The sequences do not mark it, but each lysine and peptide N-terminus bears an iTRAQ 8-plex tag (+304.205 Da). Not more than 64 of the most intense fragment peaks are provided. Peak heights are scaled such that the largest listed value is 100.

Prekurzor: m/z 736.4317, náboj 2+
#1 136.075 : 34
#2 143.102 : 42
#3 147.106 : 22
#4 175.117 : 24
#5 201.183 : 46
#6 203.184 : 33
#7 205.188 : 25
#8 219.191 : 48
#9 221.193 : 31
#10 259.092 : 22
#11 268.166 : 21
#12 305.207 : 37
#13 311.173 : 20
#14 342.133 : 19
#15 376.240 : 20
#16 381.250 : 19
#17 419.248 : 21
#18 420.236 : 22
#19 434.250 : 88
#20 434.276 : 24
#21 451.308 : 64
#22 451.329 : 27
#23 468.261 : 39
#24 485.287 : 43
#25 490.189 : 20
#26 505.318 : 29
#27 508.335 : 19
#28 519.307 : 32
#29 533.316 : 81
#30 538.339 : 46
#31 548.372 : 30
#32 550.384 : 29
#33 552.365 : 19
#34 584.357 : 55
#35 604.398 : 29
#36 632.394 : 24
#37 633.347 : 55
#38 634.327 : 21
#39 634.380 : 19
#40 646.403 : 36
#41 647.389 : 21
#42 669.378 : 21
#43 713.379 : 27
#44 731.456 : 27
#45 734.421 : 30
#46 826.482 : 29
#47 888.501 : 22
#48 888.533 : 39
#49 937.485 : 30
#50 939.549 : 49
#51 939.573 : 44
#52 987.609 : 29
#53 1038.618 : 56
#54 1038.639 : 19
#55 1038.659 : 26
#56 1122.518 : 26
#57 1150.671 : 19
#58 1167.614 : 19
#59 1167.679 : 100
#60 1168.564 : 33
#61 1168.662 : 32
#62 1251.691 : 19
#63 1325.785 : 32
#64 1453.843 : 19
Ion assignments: 175.117 is y1+, 311.173 is int(VPN), 434.250 is b1+, 468.261 is y4-NH3+, 485.287 is y4+, 533.316 is b2+, 584.357 is y5+, 646.403 is b3+, 826.482 is y7+, 888.533 is b5+, 939.573 is y8+, 987.609 is b6+, 1038.639 is y9+
Likeliest peptide: EVLLEVPNVR (prob. 0.50) / EVLIEVPNVR (prob. 0.40)
The I/L forms fit the peaks equally well.
Precursor neutral mass: 1470.849 Da

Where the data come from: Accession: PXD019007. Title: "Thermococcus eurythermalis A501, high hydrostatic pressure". The sample comes from Thermococcus eurythermalis. Sample conditions: strain: A501; material: cells; medium: Thermococcales rich medium; genome: CP008887-CP008888. Proteolysis was carried out with trypsin. Instrument | TripleTOF 5600.